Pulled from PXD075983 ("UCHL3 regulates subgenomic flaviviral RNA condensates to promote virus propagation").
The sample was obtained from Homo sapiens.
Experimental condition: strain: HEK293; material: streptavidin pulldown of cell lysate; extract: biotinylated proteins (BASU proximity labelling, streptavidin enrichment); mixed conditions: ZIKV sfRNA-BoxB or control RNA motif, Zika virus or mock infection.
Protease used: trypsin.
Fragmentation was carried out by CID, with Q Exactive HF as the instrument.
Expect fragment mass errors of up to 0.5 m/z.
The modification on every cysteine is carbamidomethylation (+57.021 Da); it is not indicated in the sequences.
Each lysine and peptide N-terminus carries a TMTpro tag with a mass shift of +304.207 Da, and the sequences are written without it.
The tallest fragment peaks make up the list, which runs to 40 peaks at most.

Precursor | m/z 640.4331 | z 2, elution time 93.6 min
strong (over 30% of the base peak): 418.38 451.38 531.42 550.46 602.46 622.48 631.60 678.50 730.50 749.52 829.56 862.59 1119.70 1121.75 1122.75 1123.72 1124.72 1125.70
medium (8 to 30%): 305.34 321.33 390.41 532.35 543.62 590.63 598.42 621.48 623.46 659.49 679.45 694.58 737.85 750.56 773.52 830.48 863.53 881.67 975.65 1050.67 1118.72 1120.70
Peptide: LLAGAVK - 0.99
Intensity explained: 59%
Backbone bonds with an ion: 6 of 6
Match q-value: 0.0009
Measured neutral mass: 1278.852 Da
Residues the ladder does not order: none
Peak identities: 390.41 is a1+ | 418.38 is b1+ | 451.38 is y1+ | 531.42 is b2+ | 532.35 is b2+ 13C | 550.46 is y2+ | 602.46 is b3+ | 621.48 is y3+ | 631.60 is precursor-H2O++ | 659.49 is b4+ | 678.50 is y4+ | 679.45 is y4+ 13C | 730.50 is b5+ | 749.52 is y5+ | 750.56 is y5+ 13C | 829.56 is b6+ | 830.48 is b6+ 13C | 862.59 is y6+ | 863.53 is y6+ 13C